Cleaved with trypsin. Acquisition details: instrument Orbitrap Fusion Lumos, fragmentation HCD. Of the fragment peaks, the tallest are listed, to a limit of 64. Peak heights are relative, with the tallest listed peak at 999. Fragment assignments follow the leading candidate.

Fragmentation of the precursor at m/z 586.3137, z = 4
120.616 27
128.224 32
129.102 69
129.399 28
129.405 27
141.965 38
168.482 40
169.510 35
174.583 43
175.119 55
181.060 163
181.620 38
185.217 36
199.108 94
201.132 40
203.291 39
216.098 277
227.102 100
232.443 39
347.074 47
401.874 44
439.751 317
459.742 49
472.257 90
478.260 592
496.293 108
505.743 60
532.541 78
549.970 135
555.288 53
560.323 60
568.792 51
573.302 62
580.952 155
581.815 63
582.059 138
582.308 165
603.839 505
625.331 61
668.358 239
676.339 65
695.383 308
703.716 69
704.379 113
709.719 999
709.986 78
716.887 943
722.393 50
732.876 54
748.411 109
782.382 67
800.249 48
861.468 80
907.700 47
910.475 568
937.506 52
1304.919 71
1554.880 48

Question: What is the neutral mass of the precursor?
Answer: Result 2341.226 Da; calc: (m/z − 1.00728) × 4.

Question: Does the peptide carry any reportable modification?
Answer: No, nothing to report.

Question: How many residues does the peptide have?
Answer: 20 residues in total.

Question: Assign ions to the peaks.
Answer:
709.72: y18+++
716.89: y12++
478.26: y12+++
910.48: b8
603.84: y10++
439.75: y7++
695.38: internal-PRPESK
216.10: b2
668.36: y11++
582.31: parent-NH3++++ iso1
582.06: parent-NH3++++
549.97: y14+++
704.38: internal-PPQRPQ
496.29: y8++
227.10: internal-PE
199.11: internal-PE-CO
861.47: y7-NH3
532.54: y18++++
782.38: b7
676.34: b12++
581.82: parent-H2O++++
625.33: y16+++
560.32: y9++
175.12: y1
732.88: b13++
937.51: y16++
568.79: b10++

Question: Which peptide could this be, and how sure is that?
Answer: SQPRPESKPESQIPPQRPQR - firm, 99%